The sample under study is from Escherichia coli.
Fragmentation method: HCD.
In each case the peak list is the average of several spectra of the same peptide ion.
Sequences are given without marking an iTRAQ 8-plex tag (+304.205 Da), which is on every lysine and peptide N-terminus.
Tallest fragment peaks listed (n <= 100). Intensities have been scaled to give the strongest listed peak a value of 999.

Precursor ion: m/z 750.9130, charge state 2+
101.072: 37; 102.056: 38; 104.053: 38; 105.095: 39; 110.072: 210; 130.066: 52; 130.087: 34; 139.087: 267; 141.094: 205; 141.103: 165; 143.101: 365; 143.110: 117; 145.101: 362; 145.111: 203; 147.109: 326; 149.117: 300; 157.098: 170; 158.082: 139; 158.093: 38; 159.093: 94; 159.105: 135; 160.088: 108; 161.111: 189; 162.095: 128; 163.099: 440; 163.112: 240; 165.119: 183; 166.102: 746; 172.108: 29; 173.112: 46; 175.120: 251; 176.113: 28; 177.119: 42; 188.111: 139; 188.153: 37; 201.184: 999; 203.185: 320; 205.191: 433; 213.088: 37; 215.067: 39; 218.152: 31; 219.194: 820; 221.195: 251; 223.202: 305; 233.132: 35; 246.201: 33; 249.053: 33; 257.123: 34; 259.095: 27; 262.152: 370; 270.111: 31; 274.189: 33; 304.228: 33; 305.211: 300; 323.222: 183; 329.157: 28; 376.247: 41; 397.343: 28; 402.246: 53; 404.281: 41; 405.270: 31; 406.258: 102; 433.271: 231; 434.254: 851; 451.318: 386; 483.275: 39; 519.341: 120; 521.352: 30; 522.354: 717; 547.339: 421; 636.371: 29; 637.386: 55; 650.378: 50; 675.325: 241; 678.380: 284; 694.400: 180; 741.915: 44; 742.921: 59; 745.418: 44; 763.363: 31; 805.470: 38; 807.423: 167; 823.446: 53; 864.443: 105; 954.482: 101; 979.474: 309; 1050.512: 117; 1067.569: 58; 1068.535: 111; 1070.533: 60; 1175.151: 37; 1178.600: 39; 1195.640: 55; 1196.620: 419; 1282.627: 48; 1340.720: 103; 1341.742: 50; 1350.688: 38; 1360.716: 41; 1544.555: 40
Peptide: ELMEGN(+0.98)AK
Confidence: fair
Alternatives: EIMEGN(+0.98)AK (speculative)
Matched peaks, assuming the first: imm E = 102.06, imm M = 104.05, cleaved tag = 305.21, a1 = 406.26, b1 = 434.25, y1 = 451.32, a2 = 519.34, y2 = 522.35, b2 = 547.34, y3 = 637.39, a3 = 650.38, b3 = 678.38, y4 = 694.40, b4 = 807.42, y5 = 823.45, b5 = 864.44, y6 = 954.48, b6 = 979.47, b7 = 1050.51, y7 = 1067.57